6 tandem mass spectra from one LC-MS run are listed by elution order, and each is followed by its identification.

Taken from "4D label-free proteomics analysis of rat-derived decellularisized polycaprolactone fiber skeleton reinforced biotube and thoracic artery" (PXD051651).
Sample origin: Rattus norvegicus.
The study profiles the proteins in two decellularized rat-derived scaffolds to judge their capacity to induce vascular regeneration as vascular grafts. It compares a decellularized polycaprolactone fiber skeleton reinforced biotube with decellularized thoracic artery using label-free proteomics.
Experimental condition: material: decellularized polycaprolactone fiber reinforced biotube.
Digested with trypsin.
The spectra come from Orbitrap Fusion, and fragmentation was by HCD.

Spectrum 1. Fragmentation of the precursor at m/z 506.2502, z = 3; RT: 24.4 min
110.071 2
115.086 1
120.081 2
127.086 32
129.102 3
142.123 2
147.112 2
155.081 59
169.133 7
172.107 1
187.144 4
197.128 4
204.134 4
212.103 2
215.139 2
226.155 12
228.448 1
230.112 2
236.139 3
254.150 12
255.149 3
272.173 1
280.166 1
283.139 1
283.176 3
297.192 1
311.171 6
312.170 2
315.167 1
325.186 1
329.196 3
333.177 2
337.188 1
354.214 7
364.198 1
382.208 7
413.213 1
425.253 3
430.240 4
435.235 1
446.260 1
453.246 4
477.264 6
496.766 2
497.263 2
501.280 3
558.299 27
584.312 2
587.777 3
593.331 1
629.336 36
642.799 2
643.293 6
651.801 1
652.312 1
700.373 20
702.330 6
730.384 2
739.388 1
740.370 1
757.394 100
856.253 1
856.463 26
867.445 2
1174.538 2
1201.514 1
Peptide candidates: {"ITQFC(+57.02)HHFLEGK": "90%"}
Chemical formula: C69H101N19O18S
Bonds covered: 10 of 11
From protein: Protein disulfide-isomerase (P4hb, P04785)
Order taken from the database: F4-C5
Peak labels:
- 702.330: y11^2+
- 643.293: y10-NH3^2+
- 204.134: y2
- 197.128: b2-H2O
- 187.144: a2
- 587.777: y9^2+
- 129.102: y1-H2O
- 642.799: y10-H2O^2+
- 730.384: y6
- 147.112: y1
- 215.139: b2
- 867.445: y7
- 1174.538: y9
- 120.081: imm(F)
- 333.177: y3
- 110.071: imm(H)
- 593.331: y5
- 315.167: y3-H2O
- 325.186: b3-H2O
- 446.260: y4
- 651.801: y10^2+

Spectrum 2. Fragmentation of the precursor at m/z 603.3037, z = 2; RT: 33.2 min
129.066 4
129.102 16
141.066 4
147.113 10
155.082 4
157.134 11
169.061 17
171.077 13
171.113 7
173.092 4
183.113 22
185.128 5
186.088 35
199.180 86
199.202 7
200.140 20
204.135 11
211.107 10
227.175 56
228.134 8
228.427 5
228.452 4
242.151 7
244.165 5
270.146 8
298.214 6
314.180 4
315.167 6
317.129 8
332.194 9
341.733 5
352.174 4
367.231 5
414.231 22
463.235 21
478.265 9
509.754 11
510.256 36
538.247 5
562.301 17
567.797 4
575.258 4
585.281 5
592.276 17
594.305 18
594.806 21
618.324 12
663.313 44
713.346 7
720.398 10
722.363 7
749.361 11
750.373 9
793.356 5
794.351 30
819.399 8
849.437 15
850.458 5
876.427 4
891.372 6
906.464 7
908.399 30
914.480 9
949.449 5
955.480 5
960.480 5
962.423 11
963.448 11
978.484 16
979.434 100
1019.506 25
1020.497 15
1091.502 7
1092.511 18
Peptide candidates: {"ILANMAEMQGK": "99%"}
Chemical formula: C50H88N14O16S2
Bonds covered: 10 of 10
From protein: Similar to SUN2 (Predicted), isoform CRA_a (Sun2, A6HST7)
Order taken from the database: none
Peak labels:
- 979.434: y9
- 199.180: a2
- 227.175: b2
- 663.313: y6
- 186.088: int AN
- 794.351: y7
- 908.399: y8
- 594.806: precursor-H2O^2+ isotope
- 463.235: y4
- 594.305: precursor-H2O^2+
- 1092.511: y10
- 592.276: y5
- 129.102: y1-H2O
- 204.135: y2
- 157.134: int LA-CO
- 147.113: y1
- 332.194: y3
- 317.129: int ANM
- 315.167: y3-NH3
- 298.214: b3
- 891.372: y8-NH3
- 185.128: int LA
- 538.247: y10-NH3^2+
- 314.180: y3-H2O

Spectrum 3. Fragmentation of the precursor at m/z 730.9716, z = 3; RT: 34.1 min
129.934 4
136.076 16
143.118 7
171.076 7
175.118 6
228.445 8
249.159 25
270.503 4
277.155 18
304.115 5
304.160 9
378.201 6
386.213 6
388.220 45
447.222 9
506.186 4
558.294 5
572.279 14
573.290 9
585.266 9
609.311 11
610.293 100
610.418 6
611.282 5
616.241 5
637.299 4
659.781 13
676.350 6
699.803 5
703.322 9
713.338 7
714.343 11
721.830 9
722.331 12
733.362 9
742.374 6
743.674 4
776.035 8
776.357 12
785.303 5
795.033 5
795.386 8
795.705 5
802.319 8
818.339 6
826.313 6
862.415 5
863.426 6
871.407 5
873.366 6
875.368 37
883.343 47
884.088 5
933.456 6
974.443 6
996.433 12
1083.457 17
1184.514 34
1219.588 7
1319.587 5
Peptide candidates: {"NQEDSEVAPSC(+57.02)VGDMADNPR": "90%"}
Chemical formula: C85H135N27O37S2
Bonds covered: 9 of 19
Order taken from the database: N1-V7, P9-C11, A16-D17, N18-P19
Peak labels:
- 875.368: y8
- 572.279: y5
- 659.781: y12^2+
- 703.322: y6
- 802.319: b7
- 818.339: y7
- 873.366: b8
- 386.213: y3
- 974.443: y9
- 175.118: y1
- 785.303: b7-NH3
Likely interfering peptide: IYTSIGEDYDER (2+), giving b2 277.155, y2 304.160, b3 378.201, y7 883.343, y8 996.433, y9 1083.457, y10 1184.514

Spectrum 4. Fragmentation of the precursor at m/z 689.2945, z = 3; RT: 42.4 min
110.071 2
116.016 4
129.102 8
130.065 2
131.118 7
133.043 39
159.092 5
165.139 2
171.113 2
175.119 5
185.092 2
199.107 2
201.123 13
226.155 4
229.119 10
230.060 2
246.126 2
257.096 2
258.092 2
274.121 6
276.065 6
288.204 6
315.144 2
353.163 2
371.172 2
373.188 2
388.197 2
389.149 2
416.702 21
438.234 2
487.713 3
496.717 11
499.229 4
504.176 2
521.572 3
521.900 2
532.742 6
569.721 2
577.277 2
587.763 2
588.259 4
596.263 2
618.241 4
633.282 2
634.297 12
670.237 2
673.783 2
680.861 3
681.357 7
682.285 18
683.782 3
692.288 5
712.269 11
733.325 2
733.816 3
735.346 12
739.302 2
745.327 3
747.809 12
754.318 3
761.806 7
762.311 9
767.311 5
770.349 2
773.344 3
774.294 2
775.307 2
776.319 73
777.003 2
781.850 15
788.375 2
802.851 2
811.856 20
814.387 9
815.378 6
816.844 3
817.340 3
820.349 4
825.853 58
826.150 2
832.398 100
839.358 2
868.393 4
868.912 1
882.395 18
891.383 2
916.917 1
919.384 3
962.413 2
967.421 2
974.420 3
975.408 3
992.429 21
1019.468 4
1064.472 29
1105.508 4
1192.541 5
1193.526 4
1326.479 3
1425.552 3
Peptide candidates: {"VEC(+57.02)DPSWQPFQGHC(+57.02)YR": "99%"}
Chemical formula: C90H124N26O27S2
Bonds covered: 10 of 15
From protein: C-type mannose receptor 2 (Mrc2, Q4TU93)
Order taken from the database: V1-E2, S6-W7, G12-Y15
Peak labels:
- 776.319: b13-NH3^2+
- 133.043: imm(C(cam))
- 1064.472: y8
- 781.850: y12^2+
- 201.123: a2
- 229.119: b2
- 532.742: y8^2+
- 159.092: imm(W)
- 692.288: y5
- 175.119: y1
- 1192.541: y9
- 820.349: y6
- 588.259: y9-NH3^2+
- 499.229: int PSWQ
- 618.241: y4-NH3
- 773.344: y12-NH3^2+
- 919.384: y14^2+
- 967.421: y7
- 353.163: int PSW-H2O
- 371.172: int PSW
- 733.325: y11^2+
- 839.358: y13^2+
- 389.149: b3
- 504.176: b4
- 110.071: imm(H)
- 373.188: int QPF
Likely interfering peptide: KPPDAGGC(+57.02)VHGDGDMGVLC(+57.02)PTGC(+57.02)ELR (4+), giving b2 226.155, y2 288.204, b4 438.234, y4 577.277, y5 634.297, y6 735.346, y7 832.398, y8 992.429, b10 1019.468, y9 1105.508

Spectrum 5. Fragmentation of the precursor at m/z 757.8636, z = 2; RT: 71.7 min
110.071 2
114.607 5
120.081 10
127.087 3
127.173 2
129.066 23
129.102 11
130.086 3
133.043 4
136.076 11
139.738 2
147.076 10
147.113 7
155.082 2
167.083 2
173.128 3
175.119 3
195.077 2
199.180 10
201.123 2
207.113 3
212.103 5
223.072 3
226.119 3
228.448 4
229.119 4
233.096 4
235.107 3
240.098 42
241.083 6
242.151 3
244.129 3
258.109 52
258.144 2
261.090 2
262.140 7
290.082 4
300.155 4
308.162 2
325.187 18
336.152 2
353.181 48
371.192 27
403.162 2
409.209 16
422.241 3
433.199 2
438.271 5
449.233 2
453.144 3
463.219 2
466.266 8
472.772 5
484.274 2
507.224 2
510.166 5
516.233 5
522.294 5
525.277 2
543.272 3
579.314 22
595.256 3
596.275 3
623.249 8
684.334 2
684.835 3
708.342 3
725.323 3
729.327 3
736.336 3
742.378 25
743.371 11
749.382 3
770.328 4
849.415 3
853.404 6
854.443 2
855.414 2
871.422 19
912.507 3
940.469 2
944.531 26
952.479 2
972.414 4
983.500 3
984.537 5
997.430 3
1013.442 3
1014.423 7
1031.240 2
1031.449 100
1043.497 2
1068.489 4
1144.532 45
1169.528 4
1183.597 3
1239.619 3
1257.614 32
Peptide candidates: {"EQLIC(+57.02)EYGLFDK": "99%"}
Chemical formula: C68H103N15O22S
Bonds covered: 10 of 11
From protein: Polyunsaturated fatty acid 5-lipoxygenase (Alox5, F1LMM5)
Order taken from the database: E1-Q2
Peak labels:
- 1031.449: y8
- 258.109: b2
- 353.181: b3-H2O
- 1144.532: y9
- 240.098: b2-H2O
- 1257.614: y10
- 371.192: b3
- 742.378: y6
- 579.314: y5
- 871.422: y7
- 409.209: y3
- 129.102: y1-H2O
- 136.076: imm(Y)
- 120.081: imm(F)
- 466.266: b4-H2O
- 147.113: y1
- 262.140: y2
- 1014.423: y8-NH3
- 241.083: b2-NH3
- 853.404: y7-H2O
- 522.294: y4
- 516.233: y8^2+
- 510.166: int C(+57.02)EYG
- 133.043: imm(C(cam))
- 290.082: int C(+57.02)E
- 1013.442: y8-H2O
- 130.086: y1-NH3
- 244.129: y2-H2O
- 453.144: int C(+57.02)EY
- 242.151: int QL
- 1239.619: y10-H2O
- 684.835: y11-NH3^2+
- 507.224: y8-H2O^2+
- 463.219: int EYGL
- 403.162: int IC(+57.02)E
- 684.334: y11-H2O^2+
- 484.274: b4

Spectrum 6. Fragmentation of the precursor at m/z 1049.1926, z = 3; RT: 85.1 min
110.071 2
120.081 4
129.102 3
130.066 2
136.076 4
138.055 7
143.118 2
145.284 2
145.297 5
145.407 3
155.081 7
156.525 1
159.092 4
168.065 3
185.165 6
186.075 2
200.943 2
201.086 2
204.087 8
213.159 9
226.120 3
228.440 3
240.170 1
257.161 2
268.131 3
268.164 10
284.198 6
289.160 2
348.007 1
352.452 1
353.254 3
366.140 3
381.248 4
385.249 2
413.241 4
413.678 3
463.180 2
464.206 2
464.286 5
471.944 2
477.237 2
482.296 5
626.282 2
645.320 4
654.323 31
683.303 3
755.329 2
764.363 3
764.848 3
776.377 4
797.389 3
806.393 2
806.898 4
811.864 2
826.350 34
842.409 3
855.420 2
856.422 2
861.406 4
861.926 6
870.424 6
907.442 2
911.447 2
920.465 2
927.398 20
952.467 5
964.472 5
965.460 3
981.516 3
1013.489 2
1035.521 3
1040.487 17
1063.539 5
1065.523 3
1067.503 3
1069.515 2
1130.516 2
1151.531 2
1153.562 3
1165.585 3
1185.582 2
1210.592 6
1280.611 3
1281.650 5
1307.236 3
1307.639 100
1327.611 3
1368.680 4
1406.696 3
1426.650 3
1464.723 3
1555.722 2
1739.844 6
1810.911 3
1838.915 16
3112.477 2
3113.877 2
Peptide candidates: {"VLAEFDTPGHTLSWGAGVPGLLTPC(+57.02)YSGSR": "90%"}
Chemical formula: C141H213N37O43S
Bonds covered: 15 of 29
From protein: Beta-hexosaminidase subunit alpha (Hexa, Q641X3)
Order taken from the database: V1-L2, F5-T7, P8-H10, T11-L12, W14-G15, A16-G17, P24-R30
Peak labels:
- 1307.639: y12
- 826.350: y7
- 654.323: y12^2+
- 927.398: y8
- 1040.487: y9
- 1838.915: b18
- 268.164: int PGL
- 213.159: b2
- 155.081: int PG
- 1210.592: y11
- 185.165: a2
- 1739.844: b17
- 870.424: b17^2+
- 284.198: b3
- 482.296: int PGLLT
- 1281.650: b12
- 413.241: b4
- 136.076: imm(Y)
- 381.248: int PGLL
- 861.406: b17-H2O^2+
- 645.320: y12-H2O^2+
- 1368.680: b13
- 776.377: b7
- 806.898: b15^2+ isotope
- 159.092: imm(W)
- 120.081: imm(F)
- 1153.562: y10
- 1406.696: y13
- 1067.503: b10
- 413.678: y7^2+
- 797.389: b15-H2O^2+
- 1810.911: a18
- 856.422: b8-H2O isotope
- 1185.582: y23^2+
- 855.420: b8-H2O
- 806.393: b15^2+
- 464.206: y8^2+
- 463.180: int AEFD
- 201.086: int AE
- 110.071: imm(H)